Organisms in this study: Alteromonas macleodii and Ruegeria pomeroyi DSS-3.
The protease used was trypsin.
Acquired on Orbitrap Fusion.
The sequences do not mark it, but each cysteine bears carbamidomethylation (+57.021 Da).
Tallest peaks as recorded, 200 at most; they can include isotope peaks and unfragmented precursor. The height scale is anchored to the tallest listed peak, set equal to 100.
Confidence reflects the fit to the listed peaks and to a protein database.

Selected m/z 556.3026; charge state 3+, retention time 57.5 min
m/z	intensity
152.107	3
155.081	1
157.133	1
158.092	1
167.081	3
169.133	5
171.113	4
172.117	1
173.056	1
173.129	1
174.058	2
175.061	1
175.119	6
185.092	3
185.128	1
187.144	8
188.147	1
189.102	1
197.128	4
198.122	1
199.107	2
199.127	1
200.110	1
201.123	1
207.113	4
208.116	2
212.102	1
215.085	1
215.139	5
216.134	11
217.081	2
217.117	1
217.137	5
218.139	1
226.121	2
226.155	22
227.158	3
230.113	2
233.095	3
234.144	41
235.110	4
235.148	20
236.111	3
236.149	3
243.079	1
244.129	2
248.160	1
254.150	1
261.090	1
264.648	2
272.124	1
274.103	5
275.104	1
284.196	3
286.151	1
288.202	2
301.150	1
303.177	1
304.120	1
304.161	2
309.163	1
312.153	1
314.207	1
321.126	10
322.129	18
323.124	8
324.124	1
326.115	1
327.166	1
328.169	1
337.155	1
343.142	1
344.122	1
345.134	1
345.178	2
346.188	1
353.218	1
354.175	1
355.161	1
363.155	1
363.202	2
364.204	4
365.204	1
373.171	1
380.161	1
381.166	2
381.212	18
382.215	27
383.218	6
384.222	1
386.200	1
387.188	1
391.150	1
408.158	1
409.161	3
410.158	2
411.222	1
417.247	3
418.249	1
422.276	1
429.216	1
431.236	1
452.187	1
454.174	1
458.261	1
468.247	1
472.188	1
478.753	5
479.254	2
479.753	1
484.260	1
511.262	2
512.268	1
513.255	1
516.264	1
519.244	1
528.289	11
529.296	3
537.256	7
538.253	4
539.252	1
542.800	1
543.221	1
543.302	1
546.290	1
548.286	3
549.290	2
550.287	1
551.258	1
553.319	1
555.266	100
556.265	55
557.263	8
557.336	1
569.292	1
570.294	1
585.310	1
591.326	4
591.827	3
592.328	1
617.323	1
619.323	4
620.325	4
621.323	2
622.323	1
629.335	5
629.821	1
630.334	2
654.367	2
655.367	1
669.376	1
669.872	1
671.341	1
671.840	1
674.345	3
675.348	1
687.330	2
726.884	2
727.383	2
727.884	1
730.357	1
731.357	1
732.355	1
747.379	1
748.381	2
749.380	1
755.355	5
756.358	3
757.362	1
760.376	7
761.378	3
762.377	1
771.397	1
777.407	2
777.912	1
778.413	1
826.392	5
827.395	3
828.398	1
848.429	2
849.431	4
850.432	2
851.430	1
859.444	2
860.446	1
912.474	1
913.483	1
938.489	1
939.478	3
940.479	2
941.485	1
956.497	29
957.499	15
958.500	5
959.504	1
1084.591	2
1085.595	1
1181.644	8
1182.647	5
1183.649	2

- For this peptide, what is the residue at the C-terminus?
  It is arginine (R).

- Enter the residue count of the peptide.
  It has 15 residues.

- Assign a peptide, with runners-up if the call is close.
  1. LTDGVPKPVMTPQQR: very high, 99%

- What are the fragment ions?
  m/z 158.09: y1-NH3
m/z 175.12: y1
m/z 187.14: a2
m/z 188.15: a2 13C
m/z 197.13: b2-H2O
m/z 215.14: b2
m/z 254.15: internal-GVP
m/z 264.65: y4++
m/z 272.12: internal-DGV
m/z 274.10: internal-TDG
m/z 275.10: internal-TDG 13C
m/z 286.15: y2-NH3
m/z 303.18: y2
m/z 312.15: b3-H2O
m/z 327.17: internal-TPQ
m/z 328.17: internal-PVM
m/z 354.18: internal-PQQ
m/z 373.17: internal-TDGV
m/z 387.19: b4
m/z 422.28: internal-VPKP
m/z 429.22: internal-PVMT
m/z 431.24: y3
m/z 468.25: b5-H2O
m/z 478.75: y8++
m/z 479.25: y8++ 13C
m/z 479.75: y8++ 13C2
m/z 511.26: y4-NH3
m/z 512.27: y4-NH3 13C
m/z 528.29: y4
m/z 529.30: y4 13C
m/z 542.80: y9++
m/z 543.30: y9++ 13C
m/z 553.32: internal-PKPVM
m/z 591.33: y10++
m/z 591.83: y10++ 13C
m/z 592.33: y10++ 13C2
m/z 629.34: y5
m/z 630.33: y5 13C
m/z 654.37: internal-PKPVMT
m/z 655.37: internal-PKPVMT 13C
m/z 669.38: y12++
m/z 669.87: y12++ 13C
m/z 674.35: b13-NH3++
m/z 726.88: y13++
m/z 727.38: y13++ 13C
m/z 727.88: y13++ 13C2
m/z 760.38: y6
m/z 761.38: y6 13C
m/z 762.38: y6 13C2
m/z 777.41: y14++
m/z 777.91: y14++ 13C
m/z 778.41: y14++ 13C2
m/z 859.44: y7
m/z 860.45: y7 13C
m/z 938.49: y8-H2O
m/z 939.48: y8-NH3
m/z 940.48: y8-NH3 13C
m/z 941.49: y8-NH3 13C2
m/z 956.50: y8
m/z 957.50: y8 13C
m/z 958.50: y8 13C2
m/z 959.50: y8 13C3
m/z 1084.59: y9
m/z 1085.60: y9 13C
m/z 1181.64: y10
m/z 1182.65: y10 13C
m/z 1183.65: y10 13C2

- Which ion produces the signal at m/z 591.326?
  m/z 591.326 is y10++: the last 10 residues (PKPVMTPQQR), charge 2+.

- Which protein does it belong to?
  Phenylalanine--tRNA ligase beta subunit (pheT, Q5LMS3, Ruegeria pomeroyi), residues 481 to 495.